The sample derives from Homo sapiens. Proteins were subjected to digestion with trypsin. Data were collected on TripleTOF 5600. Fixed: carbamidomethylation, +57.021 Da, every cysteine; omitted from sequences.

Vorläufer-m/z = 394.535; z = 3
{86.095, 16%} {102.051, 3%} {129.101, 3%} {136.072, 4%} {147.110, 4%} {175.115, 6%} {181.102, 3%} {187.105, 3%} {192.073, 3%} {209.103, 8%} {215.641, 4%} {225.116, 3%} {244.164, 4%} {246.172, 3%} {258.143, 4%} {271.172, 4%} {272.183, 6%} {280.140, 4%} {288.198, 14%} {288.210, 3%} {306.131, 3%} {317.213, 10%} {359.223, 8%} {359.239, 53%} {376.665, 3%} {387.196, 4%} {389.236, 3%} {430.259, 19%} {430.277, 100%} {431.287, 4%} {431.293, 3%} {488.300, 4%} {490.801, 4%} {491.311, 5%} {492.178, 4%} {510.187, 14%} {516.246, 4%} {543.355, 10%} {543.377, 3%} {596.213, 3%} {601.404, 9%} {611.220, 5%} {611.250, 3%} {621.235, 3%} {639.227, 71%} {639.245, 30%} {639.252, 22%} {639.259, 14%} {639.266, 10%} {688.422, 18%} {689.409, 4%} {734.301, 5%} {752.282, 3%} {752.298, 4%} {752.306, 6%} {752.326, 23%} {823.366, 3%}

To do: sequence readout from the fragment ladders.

Precursor m/z = 394.535, charge = 3+, neutral mass = 1180.583 Da.

y ions: C-terminus first, starting mass water plus a proton (19.018):
y2 288.198: +269.180 = possibly L/I + R
y3 359.239: +71.041 = A
y4 430.277: +71.038 = A
y5 543.355: +113.078 = L/I
From: last y ion; to: whole peptide (MH+); difference: 638.24 = a gap, left open

b ions, from the N-terminus, starting at a proton (1.007):
b2 209.103: +208.096 = possibly A + H
b3 280.140: +71.037 = A
b5 510.187: +230.047 = possibly D + D
b6 639.245: +129.058 = E
b7 752.326: +113.081 = L/I
b8 823.366: +71.040 = A
Whole peptide (MH+, less water) minus the last b ion: 340.21 = a gap, left open

Putting the steps together: <gap 208.096>A<gap 230.047>ELAA<gap 269.180>. This is not a full sequence. I and L are not distinguished.

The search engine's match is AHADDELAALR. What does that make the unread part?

208.096: AH, 208.096 by calculation
230.047: DD, 230.054 by calculation
269.180: LR, 269.185 by calculation
Peptide mass: 1180.584 Da (calculated).

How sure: 99%
Interpreted peaks: 86.095 Imm-L/I, 209.103 b(2), 215.641 y(4)^2, 271.172 y(2)-NH3, 272.183 y(5)^2, 280.140 b(3), 288.198 y(2), 359.239 y(3), 376.665 b(7)^2, 430.277 y(4), 492.178 b(5)-H2O, 510.187 b(5), 543.355 y(5), 621.235 b(6)-H2O, 639.245 b(6), 734.301 b(7)-H2O, 752.326 b(7), 823.366 b(8)